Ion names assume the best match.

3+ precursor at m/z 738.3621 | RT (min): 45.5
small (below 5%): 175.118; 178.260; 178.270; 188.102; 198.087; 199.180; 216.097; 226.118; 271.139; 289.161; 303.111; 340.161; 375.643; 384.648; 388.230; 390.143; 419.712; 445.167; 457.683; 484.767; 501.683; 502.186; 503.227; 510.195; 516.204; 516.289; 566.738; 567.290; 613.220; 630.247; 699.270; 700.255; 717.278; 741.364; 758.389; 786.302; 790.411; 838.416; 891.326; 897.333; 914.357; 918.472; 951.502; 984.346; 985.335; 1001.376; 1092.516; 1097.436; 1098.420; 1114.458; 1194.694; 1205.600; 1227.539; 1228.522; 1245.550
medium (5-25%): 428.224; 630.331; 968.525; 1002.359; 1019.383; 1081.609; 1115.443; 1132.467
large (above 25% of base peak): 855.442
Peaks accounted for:
y1: 175.118
y2: 289.161
y3: 388.230
y4: 516.289
y5: 630.331
y6: 758.389
y7: 855.442
y7++: 428.224
y8: 968.525
y8++: 484.767
y9: 1081.609
y10: 1194.694
b2: 216.097
b4: 445.167
b5: 516.204
b6: 630.247
b7: 717.278
b8: 891.326
b9: 1019.383
b10: 1132.467
b11: 1245.550
y6-NH3: 741.364
y7-NH3: 838.416
y7-NH3++: 419.712
y8-NH3: 951.502
b2-H2O: 198.087
b6-NH3: 613.220
b7-H2O: 699.270
b7-NH3: 700.255
b9-H2O: 1001.376
b9-NH3: 1002.359
b10-H2O: 1114.458
b10-NH3: 1115.443
b11-H2O: 1227.539
b11-NH3: 1228.522
a2: 188.102
internal-PQ: 226.118
internal-C[+71.0371]Q: 303.111
internal-PQN: 340.161
internal-SC[+71.0371]Q: 390.143
internal-SC[+71.0371]QI: 503.227
internal-PQNQV: 567.290
Putative IDs:
* NTNDANSC[+71.0371]QIIIPQNQVNR [0.90]
Mass error: -0.5 ppm
Intensity explained: 86%
Cleavages seen: 16 of 18
Observed mass: 2212.064 Da
Order not shown by the fragments: N1-T2, N3-D4

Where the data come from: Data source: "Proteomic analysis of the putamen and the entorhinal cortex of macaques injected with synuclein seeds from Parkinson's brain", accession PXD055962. Experimental condition: organism: Papio (baboon). enzyme=trypsin. Instrument = Orbitrap Fusion Lumos; fragmentation = HCD.